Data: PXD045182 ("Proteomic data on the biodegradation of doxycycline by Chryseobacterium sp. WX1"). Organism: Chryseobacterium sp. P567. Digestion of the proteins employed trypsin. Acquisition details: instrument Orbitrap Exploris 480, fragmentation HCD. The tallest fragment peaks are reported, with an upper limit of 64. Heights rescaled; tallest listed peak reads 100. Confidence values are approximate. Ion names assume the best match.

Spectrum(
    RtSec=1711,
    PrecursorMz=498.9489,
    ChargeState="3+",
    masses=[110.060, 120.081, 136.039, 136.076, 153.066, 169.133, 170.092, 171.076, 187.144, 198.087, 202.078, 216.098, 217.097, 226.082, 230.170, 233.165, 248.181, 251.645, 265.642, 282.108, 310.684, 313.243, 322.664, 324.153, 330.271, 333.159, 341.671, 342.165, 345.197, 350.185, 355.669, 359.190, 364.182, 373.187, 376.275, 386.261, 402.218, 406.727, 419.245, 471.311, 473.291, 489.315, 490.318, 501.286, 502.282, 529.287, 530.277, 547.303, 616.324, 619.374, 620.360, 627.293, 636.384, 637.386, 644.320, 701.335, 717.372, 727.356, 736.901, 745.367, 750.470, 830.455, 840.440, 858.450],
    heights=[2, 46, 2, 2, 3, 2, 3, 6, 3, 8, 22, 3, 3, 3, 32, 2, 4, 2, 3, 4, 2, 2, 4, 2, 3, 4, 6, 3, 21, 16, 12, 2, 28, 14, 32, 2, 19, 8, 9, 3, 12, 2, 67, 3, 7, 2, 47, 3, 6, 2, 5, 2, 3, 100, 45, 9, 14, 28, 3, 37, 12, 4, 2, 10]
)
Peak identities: 376.275 [y1], 490.318 [y2], 637.386 [y3], 750.470 [y4], 345.197 [b1], 402.218 [b2], 530.277 [b3], 644.320 [b4], 745.367 [b5], 858.450 [b6], 473.291 [y2-NH3], 619.374 [y3-H2O], 620.360 [y3-NH3], 310.684 [y3-NH3 2+], 627.293 [b4-NH3], 727.356 [b5-H2O], 840.440 [b6-H2O], 502.282 [a3], 616.324 [a4], 717.372 [a5], 830.455 [a6], 198.087 [int NT-H2O], 216.098 [int NT], 120.081 [imm(F)], 230.170 [cleaved tag]
Ranked matches:
  [TMT6plex]-N[Deamidated]GQNTLFNK[TMT6plex], secure
Modifications: a TMT 6/10/11-plex tag on the N-terminus, deamidation on N1 and a TMT 6/10/11-plex tag on K9
Monoisotopic mass: 1493.8244 Da
Precursor error: +0.3 ppm
Bonds covered: 8 of 8
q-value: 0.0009